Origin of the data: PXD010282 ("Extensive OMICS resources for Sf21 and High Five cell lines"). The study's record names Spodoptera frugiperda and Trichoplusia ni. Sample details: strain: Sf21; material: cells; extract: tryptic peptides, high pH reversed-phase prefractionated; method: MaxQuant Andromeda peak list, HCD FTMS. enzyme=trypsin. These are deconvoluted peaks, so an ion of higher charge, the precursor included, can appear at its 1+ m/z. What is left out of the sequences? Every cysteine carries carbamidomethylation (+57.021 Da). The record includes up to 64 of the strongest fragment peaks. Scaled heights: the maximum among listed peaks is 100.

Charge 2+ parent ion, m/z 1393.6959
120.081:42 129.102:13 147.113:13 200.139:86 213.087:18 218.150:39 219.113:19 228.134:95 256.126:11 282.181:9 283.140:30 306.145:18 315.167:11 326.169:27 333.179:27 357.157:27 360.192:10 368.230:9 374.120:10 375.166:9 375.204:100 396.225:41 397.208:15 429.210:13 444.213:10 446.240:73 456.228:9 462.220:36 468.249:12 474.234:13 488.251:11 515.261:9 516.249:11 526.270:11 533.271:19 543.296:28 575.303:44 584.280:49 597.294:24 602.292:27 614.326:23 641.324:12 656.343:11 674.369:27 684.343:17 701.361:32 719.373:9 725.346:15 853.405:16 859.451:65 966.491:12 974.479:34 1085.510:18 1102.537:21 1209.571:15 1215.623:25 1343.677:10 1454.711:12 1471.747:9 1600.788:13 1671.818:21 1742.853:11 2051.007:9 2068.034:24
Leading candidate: NIFASSVPDLAAEQQLQDGQVIEDAK, probability 0.99
Molecular formula: C120H192N32O44
Theoretical neutral mass: 2785.3770 Da
Mass error: +0.1 ppm
Explained intensity: 73%
Backbone bonds with an ion: 20 of 25
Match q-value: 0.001
Observed mass: 2785.377 Da
Order not fixed by the main ion series: N1-I2, S6-V7, P8-L10, G19-Q20
Fragment ions: 147.113: y1, 218.150: y2, 333.179: y3, 462.220: y4, 575.303: y5, 674.369: y6, 859.451: y8, 974.479: y9, 1102.537: y10, 1215.623: y11, 1343.677: y12, 1471.747: y13, 1600.788: y14, 1671.818: y15, 1742.853: y16, 2068.034: y19, 228.134: b2, 375.204: b3, 446.240: b4, 533.271: b5, 719.373: b7, 129.102: y1-H2O, 315.167: y3-H2O, 444.213: y4-H2O, 1085.510: y10-NH3, 1454.711: y13-NH3, 2051.007: y19-NH3, 429.210: b4-NH3, 515.261: b5-H2O, 516.249: b5-NH3, 602.292: b6-H2O, 701.361: b7-H2O, 200.139: a2, 213.087: int PD, 219.113: int FA, 306.145: int FAS, 326.169: int PDL, 397.208: int PDLA, 468.249: int PDLAA, 120.081: immonium F